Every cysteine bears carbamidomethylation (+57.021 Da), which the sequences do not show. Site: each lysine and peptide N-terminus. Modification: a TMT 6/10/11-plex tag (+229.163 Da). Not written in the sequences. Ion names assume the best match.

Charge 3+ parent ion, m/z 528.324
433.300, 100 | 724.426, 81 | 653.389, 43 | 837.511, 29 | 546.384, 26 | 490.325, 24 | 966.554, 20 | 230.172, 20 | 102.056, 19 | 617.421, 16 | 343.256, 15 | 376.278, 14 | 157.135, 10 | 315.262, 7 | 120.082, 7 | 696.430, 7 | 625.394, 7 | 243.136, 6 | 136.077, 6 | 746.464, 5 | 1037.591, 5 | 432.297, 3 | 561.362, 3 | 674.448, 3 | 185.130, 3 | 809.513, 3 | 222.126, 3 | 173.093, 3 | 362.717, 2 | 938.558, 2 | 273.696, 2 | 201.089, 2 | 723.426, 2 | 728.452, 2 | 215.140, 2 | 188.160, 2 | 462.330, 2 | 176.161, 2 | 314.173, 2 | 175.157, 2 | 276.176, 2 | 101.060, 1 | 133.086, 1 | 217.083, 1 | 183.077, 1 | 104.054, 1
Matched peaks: 376.278 y(1) +K; 433.300 y(2) +G; 546.384 y(3) +I; 273.696 y(3)++; 617.421 y(4) +A; 746.464 y(5) +E; 343.256 b(1) +I; 490.325 b(2) +F; 653.389 b(3) +Y; 724.426 b(4) +A; 837.511 b(5) +L; 966.554 b(6) +E; 1037.591 b(7) +A; 728.452 y(5)-H2O; 315.262 a(1); 462.330 a(2); 625.394 a(3); 696.430 a(4); 809.513 a(5); 938.558 a(6); 157.135 internal-AL-CO; 173.093 internal-EA-CO; 183.077 internal-EA-H2O; 185.130 internal-AL; 201.089 internal-EA; 215.140 internal-LE-CO; 243.136 internal-LE; 314.173 internal-ALE; 102.056 immonium E; 120.082 immonium F; 136.077 immonium Y; 230.172 whole tag
Putative peptide: IFYALEAIGK - 99%
PTMs: only the fixed ones; Chemical formula: C71[13C]8H125N13[15N]2O18; Calculated mass: 1581.9536 Da; Bonds covered: 9 of 9; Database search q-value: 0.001; Source protein: Thiol:disulfide interchange protein (H16_A0161, Q0KFA8); Taxon: Cupriavidus necator; Measured neutral mass: 1581.950 Da; Order not shown by the fragments: none

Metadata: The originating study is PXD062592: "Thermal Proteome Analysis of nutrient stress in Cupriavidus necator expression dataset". The analysed material came from Cupriavidus necator H16. Sample details: strain: H16; material: cells. Digestion protease: trypsin. MS used: Q Exactive. Peaks come from MaxQuant's processed lists, in which most multiply charged fragments are given as 1+.